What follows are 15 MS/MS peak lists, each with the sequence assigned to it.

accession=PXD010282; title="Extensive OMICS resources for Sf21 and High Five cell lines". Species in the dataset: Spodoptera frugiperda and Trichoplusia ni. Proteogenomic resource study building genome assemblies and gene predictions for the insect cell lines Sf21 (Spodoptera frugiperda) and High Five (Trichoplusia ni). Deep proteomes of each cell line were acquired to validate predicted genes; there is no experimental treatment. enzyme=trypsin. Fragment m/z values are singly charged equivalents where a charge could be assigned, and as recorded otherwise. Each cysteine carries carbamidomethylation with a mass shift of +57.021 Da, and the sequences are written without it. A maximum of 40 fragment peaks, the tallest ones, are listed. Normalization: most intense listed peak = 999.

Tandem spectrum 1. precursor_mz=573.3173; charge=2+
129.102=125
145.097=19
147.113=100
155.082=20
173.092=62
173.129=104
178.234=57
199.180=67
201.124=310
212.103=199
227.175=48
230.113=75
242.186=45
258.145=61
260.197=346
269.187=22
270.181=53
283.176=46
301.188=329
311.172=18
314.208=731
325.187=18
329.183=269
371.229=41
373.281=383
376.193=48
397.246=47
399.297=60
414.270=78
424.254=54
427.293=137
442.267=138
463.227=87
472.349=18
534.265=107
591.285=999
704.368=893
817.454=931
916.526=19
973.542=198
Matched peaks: 376.193: y4 | 463.227: y5 | 534.265: y6 | 591.285: y7 | 704.368: y8 | 817.454: y9 | 916.526: y10 | 973.542: y11 | 173.092: b2 | 230.113: b3 | 329.183: b4 | 442.267: b5 | 155.082: b2-H2O | 212.103: b3-H2O | 311.172: b4-H2O | 424.254: b5-H2O | 145.097: a2 | 301.188: a4 | 414.270: a5 | 199.180: internal-II-CO | 227.175: internal-II | 258.145: internal-TGV | 270.181: internal-GVI | 371.229: internal-TGVI
Top hit: ATGVIIGASGSGR (0.99)
Intensity explained: 65%
Measured neutral mass: 1144.620 Da

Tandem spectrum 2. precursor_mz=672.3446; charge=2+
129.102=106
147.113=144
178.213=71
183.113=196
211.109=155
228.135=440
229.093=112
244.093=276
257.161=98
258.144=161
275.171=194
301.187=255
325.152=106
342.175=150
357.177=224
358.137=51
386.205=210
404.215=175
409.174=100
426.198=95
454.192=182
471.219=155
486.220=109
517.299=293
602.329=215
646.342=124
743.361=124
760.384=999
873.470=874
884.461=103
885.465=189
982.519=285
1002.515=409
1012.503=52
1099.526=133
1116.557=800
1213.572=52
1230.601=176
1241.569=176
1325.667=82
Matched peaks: 147.113: y1 | 275.171: y2 | 404.215: y3 | 517.299: y4 | 646.342: y5 | 760.384: y6 | 873.470: y7 | 1002.515: y8 | 1116.557: y9 | 1230.601: y10 | 228.135: b2 | 342.175: b3 | 471.219: b4 | 129.102: y1-H2O | 257.161: y2-H2O | 258.144: y2-NH3 | 386.205: y3-H2O | 743.361: y6-NH3 | 1099.526: y9-NH3 | 1213.572: y10-NH3 | 211.109: b2-NH3 | 325.152: b3-NH3 | 454.192: b4-NH3 | 229.093: internal-NN | 244.093: internal-NE | 357.177: internal-NEI | 358.137: internal-NNE | 486.220: internal-EINE
Top hit: LNNEINELEQK (0.99)
Intensity explained: 79%
Measured neutral mass: 1342.675 Da

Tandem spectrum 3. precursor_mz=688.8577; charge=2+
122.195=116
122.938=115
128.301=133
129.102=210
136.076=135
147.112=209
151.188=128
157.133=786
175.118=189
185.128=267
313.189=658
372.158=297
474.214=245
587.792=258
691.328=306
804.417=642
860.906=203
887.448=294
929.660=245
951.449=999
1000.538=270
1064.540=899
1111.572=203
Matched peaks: 147.112: y1 | 691.328: y6 | 804.417: y7 | 951.449: y8 | 1064.540: y9 | 185.128: b2 | 313.189: b3 | 129.102: y1-H2O | 887.448: y8-CH4SO | 1000.538: y9-CH4SO | 587.792: y10-H2O++ | 157.133: a2
Top hit: ALQIM(ox)LNEDSVK (0.99)
Intensity explained: 74%
Measured neutral mass: 1375.701 Da

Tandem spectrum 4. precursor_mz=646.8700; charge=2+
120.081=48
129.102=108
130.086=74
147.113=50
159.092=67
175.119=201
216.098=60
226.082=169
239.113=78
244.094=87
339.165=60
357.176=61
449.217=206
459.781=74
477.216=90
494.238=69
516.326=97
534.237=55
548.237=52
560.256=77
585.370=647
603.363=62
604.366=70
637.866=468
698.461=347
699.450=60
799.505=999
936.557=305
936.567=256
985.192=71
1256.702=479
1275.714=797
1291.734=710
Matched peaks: 175.119: y1 | 585.370: y5 | 698.461: y6 | 799.505: y7 | 936.567: y8 | 244.094: b2 | 357.176: b3 | 494.238: b4 | 459.781: y8-H2O++ | 516.326: y9-H2O++ | 226.082: b2-H2O | 339.165: b3-H2O | 477.216: b4-NH3 | 216.098: a2 | 637.866: p-H2O++ | 239.113: internal-HT
Top hit: QDLHTLPISLR (0.99)
Intensity explained: 53%
Measured neutral mass: 1291.725 Da

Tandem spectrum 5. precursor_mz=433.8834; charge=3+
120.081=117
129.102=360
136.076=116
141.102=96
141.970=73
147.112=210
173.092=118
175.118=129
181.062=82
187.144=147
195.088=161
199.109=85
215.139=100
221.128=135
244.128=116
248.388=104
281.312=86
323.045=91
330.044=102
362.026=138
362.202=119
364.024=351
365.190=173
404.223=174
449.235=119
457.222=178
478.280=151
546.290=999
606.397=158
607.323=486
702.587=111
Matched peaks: 147.112: y1 | 362.202: y4 | 449.235: y5 | 546.290: y6 | 195.088: b2 | 365.190: b4 | 478.280: b5 | 607.323: b6 | 129.102: y1-H2O | 173.092: y4-NH3++
Top hit: GHGLLEM(ox)PSGTGK (0.99)
Intensity explained: 52%
Measured neutral mass: 1298.628 Da

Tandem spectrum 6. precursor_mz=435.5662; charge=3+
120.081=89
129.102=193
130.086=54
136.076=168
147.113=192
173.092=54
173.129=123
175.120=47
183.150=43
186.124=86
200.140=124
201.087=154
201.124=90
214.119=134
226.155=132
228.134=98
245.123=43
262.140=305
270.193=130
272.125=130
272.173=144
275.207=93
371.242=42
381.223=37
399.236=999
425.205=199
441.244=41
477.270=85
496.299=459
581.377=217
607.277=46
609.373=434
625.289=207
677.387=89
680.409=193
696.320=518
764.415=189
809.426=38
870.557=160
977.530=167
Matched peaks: 147.113: y1 | 262.140: y2 | 425.205: y3 | 625.289: y5 | 696.320: y6 | 270.193: b2 | 399.236: b3 | 609.373: b5 | 680.409: b6 | 129.102: y1-H2O | 130.086: y1-NH3 | 607.277: y5-H2O | 381.223: b3-H2O | 371.242: a3 | 581.377: a5 | 173.092: internal-AE-CO | 201.087: internal-AE | 272.125: internal-AEA | 136.076: Y immonium
Top hit: RLEPLAEAYDK (0.99)
Intensity explained: 63%
Measured neutral mass: 1303.677 Da

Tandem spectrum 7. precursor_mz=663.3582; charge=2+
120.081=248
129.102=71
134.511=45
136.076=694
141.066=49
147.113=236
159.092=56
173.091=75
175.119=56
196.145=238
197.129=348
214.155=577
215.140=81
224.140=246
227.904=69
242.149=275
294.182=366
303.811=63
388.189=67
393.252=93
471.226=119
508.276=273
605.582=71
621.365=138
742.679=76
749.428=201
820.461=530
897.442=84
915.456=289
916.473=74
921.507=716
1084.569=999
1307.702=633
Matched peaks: 147.113: y1 | 294.182: y2 | 393.252: y3 | 508.276: y4 | 621.365: y5 | 749.428: y6 | 820.461: y7 | 921.507: y8 | 1084.569: y9 | 242.149: b2 | 129.102: y1-H2O | 224.140: b2-H2O | 388.189: b3-NH3 | 915.456: b8-H2O | 214.155: a2 | 173.091: internal-TA | 120.081: F immonium | 136.076: Y immonium
Top hit: QLYTAQIDVFK (0.99)
Intensity explained: 75%
Measured neutral mass: 1324.702 Da

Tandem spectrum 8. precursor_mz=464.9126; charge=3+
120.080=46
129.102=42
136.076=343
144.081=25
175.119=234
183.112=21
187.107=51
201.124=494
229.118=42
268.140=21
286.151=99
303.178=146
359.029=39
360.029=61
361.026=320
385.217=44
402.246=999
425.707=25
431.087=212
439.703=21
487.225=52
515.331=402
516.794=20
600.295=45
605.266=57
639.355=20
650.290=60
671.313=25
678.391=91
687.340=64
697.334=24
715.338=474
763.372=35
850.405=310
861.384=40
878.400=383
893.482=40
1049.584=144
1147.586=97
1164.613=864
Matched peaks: 175.119: y1 | 303.178: y2 | 402.246: y3 | 515.331: y4 | 678.391: y5 | 893.482: y7 | 1049.584: y8 | 1164.613: y9 | 639.355: y10++ | 229.118: b2 | 715.338: b6 | 878.400: b7 | 439.703: b7++ | 286.151: y2-NH3 | 385.217: y3-NH3 | 1147.586: y9-NH3 | 697.334: b6-H2O | 201.124: a2 | 687.340: a6 | 850.405: a7 | 487.225: internal-DRTN | 136.076: Y immonium
Top hit: DLDRTNYIVQR (0.99)
Intensity explained: 82%
Measured neutral mass: 1391.716 Da

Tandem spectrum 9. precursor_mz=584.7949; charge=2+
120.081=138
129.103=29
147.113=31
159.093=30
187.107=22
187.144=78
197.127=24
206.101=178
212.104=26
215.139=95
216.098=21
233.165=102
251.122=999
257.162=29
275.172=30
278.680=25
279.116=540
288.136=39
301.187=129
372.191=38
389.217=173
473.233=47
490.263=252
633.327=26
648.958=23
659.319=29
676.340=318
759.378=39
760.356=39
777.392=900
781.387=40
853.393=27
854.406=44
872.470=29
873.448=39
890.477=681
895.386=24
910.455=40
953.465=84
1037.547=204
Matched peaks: 147.113: y1 | 275.172: y2 | 389.217: y3 | 490.263: y4 | 676.340: y5 | 777.392: y6 | 890.477: y7 | 1037.547: y8 | 279.116: b2 | 129.103: y1-H2O | 257.162: y2-H2O | 372.191: y3-NH3 | 473.233: y4-NH3 | 659.319: y5-NH3 | 759.378: y6-H2O | 760.356: y6-NH3 | 872.470: y7-H2O | 873.448: y7-NH3 | 251.122: a2 | 187.144: internal-IT-CO | 197.127: internal-IT-H2O | 215.139: internal-IT | 216.098: internal-TN | 288.136: internal-TW | 120.081: F immonium | 159.093: W immonium
Top hit: MFITWTNQK (0.99)
Intensity explained: 86%
Measured neutral mass: 1167.575 Da

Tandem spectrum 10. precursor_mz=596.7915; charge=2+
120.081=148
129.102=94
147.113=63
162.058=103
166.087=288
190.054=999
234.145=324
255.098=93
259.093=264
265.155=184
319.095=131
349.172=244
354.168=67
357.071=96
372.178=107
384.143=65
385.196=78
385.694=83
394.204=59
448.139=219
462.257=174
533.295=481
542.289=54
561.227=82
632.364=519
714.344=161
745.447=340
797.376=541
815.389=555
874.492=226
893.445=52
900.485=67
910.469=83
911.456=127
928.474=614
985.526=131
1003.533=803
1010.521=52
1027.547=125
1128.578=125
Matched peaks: 147.113: y1 | 234.145: y2 | 349.172: y3 | 462.257: y4 | 533.295: y5 | 632.364: y6 | 745.447: y7 | 874.492: y8 | 1003.533: y9 | 190.054: b1 | 319.095: b2 | 448.139: b3 | 561.227: b4 | 129.102: y1-H2O | 985.526: y9-H2O | 255.098: b2-CH4SO | 384.143: b3-CH4SO | 162.058: a1 | 259.093: internal-EE | 354.168: internal-EEI-H2O | 372.178: internal-EEI
Top hit: (ac)-M(ox)EEIVALDSK (0.99)
Intensity explained: 61%
Measured neutral mass: 1191.568 Da

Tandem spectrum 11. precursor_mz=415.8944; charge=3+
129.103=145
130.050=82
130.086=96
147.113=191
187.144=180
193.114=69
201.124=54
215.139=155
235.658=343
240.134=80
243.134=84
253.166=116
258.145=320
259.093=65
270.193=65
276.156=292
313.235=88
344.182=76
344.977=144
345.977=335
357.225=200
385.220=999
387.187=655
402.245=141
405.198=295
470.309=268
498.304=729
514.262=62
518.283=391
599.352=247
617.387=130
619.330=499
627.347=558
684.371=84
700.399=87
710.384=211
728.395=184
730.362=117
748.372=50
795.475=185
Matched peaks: 147.113: y1 | 276.156: y2 | 405.198: y3 | 518.283: y4 | 619.330: y5 | 748.372: y6 | 270.193: b2 | 385.220: b3 | 193.114: b3++ | 498.304: b4 | 627.347: b5 | 728.395: b6 | 129.103: y1-H2O | 130.086: y1-NH3 | 258.145: y2-H2O | 387.187: y3-H2O | 730.362: y6-H2O | 253.166: b2-NH3 | 710.384: b6-H2O | 357.225: a3 | 470.309: a4 | 599.352: a5 | 700.399: a6 | 187.144: internal-TL-CO | 215.139: internal-TL | 243.134: internal-IE | 259.093: internal-EE | 344.182: internal-IET | 514.262: internal-RDIE
Top hit: LRDIETLEEK (0.99)
Intensity explained: 82%
Measured neutral mass: 1244.661 Da

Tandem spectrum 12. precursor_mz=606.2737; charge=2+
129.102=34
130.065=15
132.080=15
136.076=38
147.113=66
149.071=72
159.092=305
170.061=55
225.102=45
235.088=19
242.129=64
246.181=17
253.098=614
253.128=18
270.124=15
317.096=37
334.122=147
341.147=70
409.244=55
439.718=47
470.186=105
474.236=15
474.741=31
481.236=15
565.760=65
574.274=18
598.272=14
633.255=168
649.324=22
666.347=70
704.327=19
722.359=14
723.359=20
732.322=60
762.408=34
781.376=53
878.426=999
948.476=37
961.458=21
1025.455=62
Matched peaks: 147.113: y1 | 246.181: y2 | 409.244: y3 | 666.347: y5 | 781.376: y6 | 878.426: y7 | 439.718: y7++ | 1025.455: y8 | 334.122: b2 | 129.102: y1-H2O | 649.324: y5-NH3 | 961.458: y8-CH4SO | 270.124: b2-CH4SO | 574.274: p-CH4SO++ | 341.147: internal-PDQ | 470.186: internal-PDQE | 633.255: internal-PDQEY | 732.322: internal-PDQEYV | 136.076: Y immonium | 159.092: W immonium
Top hit: WM(ox)PDQEYVK (0.99)
Intensity explained: 66%
Measured neutral mass: 1210.533 Da

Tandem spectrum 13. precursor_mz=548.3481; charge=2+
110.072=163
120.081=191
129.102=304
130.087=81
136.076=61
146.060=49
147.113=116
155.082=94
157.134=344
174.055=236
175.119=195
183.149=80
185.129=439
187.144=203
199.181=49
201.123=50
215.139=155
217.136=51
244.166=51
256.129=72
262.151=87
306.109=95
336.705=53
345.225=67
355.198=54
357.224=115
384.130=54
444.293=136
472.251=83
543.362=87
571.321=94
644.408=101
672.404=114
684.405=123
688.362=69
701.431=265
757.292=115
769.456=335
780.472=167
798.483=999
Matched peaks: 175.119: y1 | 345.225: y3 | 444.293: y4 | 543.362: y5 | 644.408: y6 | 701.431: y7 | 798.483: y8 | 185.129: b2 | 684.405: y7-NH3 | 780.472: y8-H2O | 157.134: a2 | 155.082: internal-PG | 201.123: internal-TV | 256.129: internal-PGT | 355.198: internal-PGTV
Top hit: ALLPGTVVAVR (0.99)
Intensity explained: 52%
Measured neutral mass: 1094.682 Da

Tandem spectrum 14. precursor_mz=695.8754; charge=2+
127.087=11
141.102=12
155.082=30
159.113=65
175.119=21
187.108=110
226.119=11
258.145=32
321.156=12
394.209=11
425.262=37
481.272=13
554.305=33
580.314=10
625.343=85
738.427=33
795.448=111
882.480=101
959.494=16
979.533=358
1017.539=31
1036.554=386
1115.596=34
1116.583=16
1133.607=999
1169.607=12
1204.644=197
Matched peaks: 175.119: y1 | 425.262: y3 | 554.305: y4 | 625.343: y5 | 738.427: y6 | 795.448: y7 | 882.480: y8 | 979.533: y9 | 1036.554: y10 | 1133.607: y11 | 1204.644: y12 | 187.108: b2 | 258.145: b3 | 1115.596: y11-H2O | 1116.583: y11-NH3 | 394.209: b5-H2O | 159.113: a2 | 127.087: internal-PG-CO | 155.082: internal-PG | 226.119: internal-APG
Top hit: SVAPGPSGLAEHLR (0.99)
Intensity explained: 96%
Measured neutral mass: 1389.736 Da

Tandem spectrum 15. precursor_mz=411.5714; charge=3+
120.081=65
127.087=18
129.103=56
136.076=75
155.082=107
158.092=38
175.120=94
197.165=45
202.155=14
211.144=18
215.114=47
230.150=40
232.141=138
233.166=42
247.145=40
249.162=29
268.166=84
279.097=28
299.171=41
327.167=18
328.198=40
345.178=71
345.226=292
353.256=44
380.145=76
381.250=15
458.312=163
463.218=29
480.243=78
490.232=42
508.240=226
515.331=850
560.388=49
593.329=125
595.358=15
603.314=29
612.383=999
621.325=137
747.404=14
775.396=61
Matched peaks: 175.120: y1 | 232.141: y2 | 345.226: y3 | 458.312: y4 | 515.331: y5 | 612.383: y6 | 230.150: b2 | 345.178: b3 | 508.240: b4 | 621.325: b5 | 775.396: b7 | 158.092: y1-NH3 | 215.114: y2-NH3 | 328.198: y3-NH3 | 595.358: y6-NH3 | 327.167: b3-H2O | 490.232: b4-H2O | 603.314: b5-H2O | 202.155: a2 | 480.243: a4 | 593.329: a5 | 747.404: a7 | 127.087: internal-PG-CO | 155.082: internal-PG | 211.144: internal-LP | 268.166: internal-LPG | 279.097: internal-DY | 380.145: internal-TDY | 381.250: internal-LPGL | 136.076: Y immonium
Top hit: KTDYLPGLIGR (0.99)
Intensity explained: 90%
Measured neutral mass: 1231.692 Da